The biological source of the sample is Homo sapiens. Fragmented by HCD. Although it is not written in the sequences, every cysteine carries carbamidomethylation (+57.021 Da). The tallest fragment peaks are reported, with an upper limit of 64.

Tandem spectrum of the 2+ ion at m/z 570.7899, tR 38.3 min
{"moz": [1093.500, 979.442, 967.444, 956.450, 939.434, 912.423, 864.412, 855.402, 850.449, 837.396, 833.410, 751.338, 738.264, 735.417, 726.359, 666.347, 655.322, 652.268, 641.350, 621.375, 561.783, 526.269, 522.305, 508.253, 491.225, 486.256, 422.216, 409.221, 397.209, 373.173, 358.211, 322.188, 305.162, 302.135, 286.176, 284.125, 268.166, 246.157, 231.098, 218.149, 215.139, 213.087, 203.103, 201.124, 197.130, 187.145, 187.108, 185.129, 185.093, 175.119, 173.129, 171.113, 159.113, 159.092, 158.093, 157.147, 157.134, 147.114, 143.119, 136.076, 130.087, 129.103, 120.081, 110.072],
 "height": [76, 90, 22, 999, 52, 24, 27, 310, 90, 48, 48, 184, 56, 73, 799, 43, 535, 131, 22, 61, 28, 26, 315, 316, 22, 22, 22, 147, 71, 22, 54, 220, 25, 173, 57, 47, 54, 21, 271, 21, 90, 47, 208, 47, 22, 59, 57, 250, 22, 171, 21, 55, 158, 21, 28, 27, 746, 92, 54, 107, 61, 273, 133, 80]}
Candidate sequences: {"AITEAFGEFR": 0.99}
Modified residues: none | Matched intensity: 68% | Taxon: Homo sapiens | Measured neutral mass: 1139.565 Da
What each peak is: 120.081 (imm(F)), 157.134 (a2), 158.093 (y1-17), 175.119 (y1), 185.129 (b2), 187.145 (IT-28 internal), 197.130 (IT-18 internal), 203.103 (TE-28 internal), 213.087 (TE-18 internal), 215.139 (IT internal), 231.098 (TE internal), 268.166 (b3-18), 284.125 (TEA-18 internal), 286.176 (b3), 302.135 (TEA internal), 305.162 (y2-17), 322.188 (y2), 397.209 (b4-18), 486.256 (b5), 491.225 (y4-17), 508.253 (y4), 526.269 (y9-18^2), 561.783 (precursor-18^2), 655.322 (y5), 726.359 (y6), 837.396 (y7-18), 855.402 (y7), 956.450 (y8)